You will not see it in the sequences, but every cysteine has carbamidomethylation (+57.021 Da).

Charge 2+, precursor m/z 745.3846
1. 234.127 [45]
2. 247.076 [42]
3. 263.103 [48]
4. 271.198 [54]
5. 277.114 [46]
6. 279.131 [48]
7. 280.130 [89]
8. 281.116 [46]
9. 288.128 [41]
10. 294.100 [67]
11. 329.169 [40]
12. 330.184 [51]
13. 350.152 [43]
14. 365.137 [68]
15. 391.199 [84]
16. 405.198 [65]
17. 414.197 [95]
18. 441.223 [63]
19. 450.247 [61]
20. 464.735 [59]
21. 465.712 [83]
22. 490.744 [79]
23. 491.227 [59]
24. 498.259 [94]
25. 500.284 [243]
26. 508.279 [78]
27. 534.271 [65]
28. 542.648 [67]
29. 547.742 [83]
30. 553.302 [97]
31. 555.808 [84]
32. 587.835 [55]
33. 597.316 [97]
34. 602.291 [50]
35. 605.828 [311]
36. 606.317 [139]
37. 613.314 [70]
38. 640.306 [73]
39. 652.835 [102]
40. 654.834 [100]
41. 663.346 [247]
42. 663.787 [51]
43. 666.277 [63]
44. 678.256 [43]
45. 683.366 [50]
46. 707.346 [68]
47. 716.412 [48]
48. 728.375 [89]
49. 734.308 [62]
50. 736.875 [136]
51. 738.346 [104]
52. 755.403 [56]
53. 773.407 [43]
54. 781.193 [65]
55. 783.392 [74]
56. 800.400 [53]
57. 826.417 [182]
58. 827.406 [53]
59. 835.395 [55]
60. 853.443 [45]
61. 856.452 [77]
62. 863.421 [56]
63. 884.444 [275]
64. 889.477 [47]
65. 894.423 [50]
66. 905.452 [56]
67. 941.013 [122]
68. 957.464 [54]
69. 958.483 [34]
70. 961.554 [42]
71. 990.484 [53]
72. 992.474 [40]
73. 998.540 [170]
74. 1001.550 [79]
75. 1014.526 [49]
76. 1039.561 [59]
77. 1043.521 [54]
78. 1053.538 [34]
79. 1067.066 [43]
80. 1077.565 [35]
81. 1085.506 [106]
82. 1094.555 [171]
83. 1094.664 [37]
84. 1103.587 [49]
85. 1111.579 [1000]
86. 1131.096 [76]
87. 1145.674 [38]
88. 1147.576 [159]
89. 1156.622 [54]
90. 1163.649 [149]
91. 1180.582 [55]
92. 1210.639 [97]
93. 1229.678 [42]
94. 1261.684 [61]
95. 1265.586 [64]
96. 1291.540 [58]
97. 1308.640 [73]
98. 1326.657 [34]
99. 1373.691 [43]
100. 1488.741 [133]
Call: TELRPGETLNVNF
Posterior probability: 45%
Interpreted peaks:
1111.579,b10
605.828,b11++
884.444,b8
500.284,b4
1094.555,b10-NH3
606.317,y5
736.875,prec-NH3++
597.316,b11-NH3++
1210.639,b11
280.130,y2
856.452,a8
783.392,b7
755.403,a7
990.484,y9
263.103,y2-NH3

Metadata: Species sampled: Homo sapiens. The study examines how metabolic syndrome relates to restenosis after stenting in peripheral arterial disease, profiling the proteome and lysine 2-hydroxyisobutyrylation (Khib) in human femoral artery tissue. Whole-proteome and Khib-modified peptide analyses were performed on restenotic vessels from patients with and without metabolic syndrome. Proteins were digested with trypsin. The instrument in this experiment was timsTOF Pro. The software merged each recognised isotope cluster into one peak at charge 1.